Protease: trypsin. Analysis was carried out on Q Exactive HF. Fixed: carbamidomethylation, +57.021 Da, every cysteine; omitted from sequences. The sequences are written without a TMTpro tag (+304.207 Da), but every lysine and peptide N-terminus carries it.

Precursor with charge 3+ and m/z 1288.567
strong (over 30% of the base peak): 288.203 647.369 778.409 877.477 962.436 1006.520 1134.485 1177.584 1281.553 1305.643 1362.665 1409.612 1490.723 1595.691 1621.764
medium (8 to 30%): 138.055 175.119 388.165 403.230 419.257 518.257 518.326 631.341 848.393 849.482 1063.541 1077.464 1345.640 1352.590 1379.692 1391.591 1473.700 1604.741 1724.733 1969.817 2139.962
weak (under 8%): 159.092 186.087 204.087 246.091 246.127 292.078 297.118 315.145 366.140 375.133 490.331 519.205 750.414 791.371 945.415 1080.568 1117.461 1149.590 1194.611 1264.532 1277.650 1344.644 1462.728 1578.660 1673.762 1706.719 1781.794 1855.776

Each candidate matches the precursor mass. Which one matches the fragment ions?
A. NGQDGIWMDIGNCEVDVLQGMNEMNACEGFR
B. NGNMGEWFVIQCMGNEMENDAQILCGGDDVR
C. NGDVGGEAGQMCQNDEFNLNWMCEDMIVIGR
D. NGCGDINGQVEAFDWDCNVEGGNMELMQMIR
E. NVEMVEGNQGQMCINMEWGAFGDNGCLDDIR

Pick E, NVEMVEGNQGQMCINMEWGAFGDNGCLDDIR. Matched b and y ion counts: 2 for A, 2 for B, 3 for C, 5 for D and 31 for E.

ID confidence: confident, 99%
Annotation: imm. W = 159.09, y1 = 175.12, internal QG = 186.09, internal NM = 246.09, y2 = 288.20, internal MC = 292.08, internal WGA = 315.15, internal NME = 375.13, internal CIN = 388.17, y3 = 403.23, b1 = 419.26, a2 = 490.33, y4 = 518.26, b2 = 518.33, internal MCIN = 519.21, y5 = 631.34, b3 = 647.37, a4 = 750.41, b4 = 778.41, y6 = 791.37, y7 = 848.39, a5 = 849.48, b5 = 877.48, y8-NH3 = 945.42, y8 = 962.44, b6 = 1006.52, b7 = 1063.54, y9 = 1077.46, y10-NH3 = 1117.46, y10 = 1134.49, a8 = 1149.59, b8 = 1177.58, y11-NH3 = 1264.53, a9 = 1277.65, y11 = 1281.55, b9 = 1305.64, b10-H2O = 1344.64, b10-NH3 = 1345.64, y12 = 1352.59, b10 = 1362.67, y13-H2O = 1391.59, y13 = 1409.61, a11 = 1462.73, b11-NH3 = 1473.70, b11 = 1490.72, y14-NH3 = 1578.66, y14 = 1595.69, b12-NH3 = 1604.74, b12 = 1621.76, y15-H2O = 1706.72, y15 = 1724.73, b13 = 1781.79, y16 = 1855.78, y17 = 1969.82, b16 = 2139.96